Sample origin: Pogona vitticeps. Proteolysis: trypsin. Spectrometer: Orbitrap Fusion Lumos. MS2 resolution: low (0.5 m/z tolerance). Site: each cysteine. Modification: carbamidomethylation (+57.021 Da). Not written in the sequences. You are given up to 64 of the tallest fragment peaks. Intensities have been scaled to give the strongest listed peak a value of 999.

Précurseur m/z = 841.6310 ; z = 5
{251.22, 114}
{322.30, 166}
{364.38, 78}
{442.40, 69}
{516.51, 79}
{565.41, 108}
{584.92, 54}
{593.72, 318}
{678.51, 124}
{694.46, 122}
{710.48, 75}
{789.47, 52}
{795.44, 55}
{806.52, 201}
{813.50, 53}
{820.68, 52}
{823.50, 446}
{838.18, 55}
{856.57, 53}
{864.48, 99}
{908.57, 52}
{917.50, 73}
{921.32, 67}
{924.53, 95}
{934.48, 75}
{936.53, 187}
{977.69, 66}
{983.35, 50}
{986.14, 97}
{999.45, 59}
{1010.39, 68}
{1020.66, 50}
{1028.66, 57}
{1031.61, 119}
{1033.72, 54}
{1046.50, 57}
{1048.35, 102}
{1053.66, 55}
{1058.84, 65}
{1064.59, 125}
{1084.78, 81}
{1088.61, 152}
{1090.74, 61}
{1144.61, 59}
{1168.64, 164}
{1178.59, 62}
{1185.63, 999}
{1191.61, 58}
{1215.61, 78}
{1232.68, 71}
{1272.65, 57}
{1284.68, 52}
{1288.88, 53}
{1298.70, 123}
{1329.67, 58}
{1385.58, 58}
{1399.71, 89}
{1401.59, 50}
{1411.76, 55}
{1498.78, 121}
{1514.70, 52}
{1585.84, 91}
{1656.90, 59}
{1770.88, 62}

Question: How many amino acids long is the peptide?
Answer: Residues: 37.

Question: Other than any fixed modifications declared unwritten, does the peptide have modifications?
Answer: No.

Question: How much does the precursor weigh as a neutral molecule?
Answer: Evaluating 5 × (m/z − 1.00728) gives 4203.119 Da.

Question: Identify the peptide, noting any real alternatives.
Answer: IHISDQELQNANASVDDSRLEELKSLLPGPQQLQDFR (99%)

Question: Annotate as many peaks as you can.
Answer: y2 (322.30) | y4 (565.41) | y5 (678.51) | y6 (806.52) | y7 (934.48) | y8 (1031.61) | y8 2+ (516.51) | y9 (1088.61) | y10 (1185.63) | y10 2+ (593.72) | y11 (1298.70) | y12 (1411.76) | y13 (1498.78) | y24 3+ (924.53) | y26 3+ (986.14) | b2 (251.22) | b3 (364.38) | b6 (694.46) | b7 (823.50) | b8 (936.53) | b9 (1064.59) | b10 (1178.59) | y6-NH3 (789.47) | y7-NH3 (917.50) | b11-NH3 (1232.68) | a7 (795.44) | a8 (908.57) | b21 2+ or y10-NH3 (1168.64) | precursor-H2O 5+ (838.18)

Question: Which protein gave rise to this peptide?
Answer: E1 ubiquitin-activating enzyme (UBA1, A0A6J0U4P9), residues 808 to 844.

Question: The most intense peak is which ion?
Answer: mz=1185.63; ion=y10; description=the last 10 residues (PGPQQLQDFR), charge 1+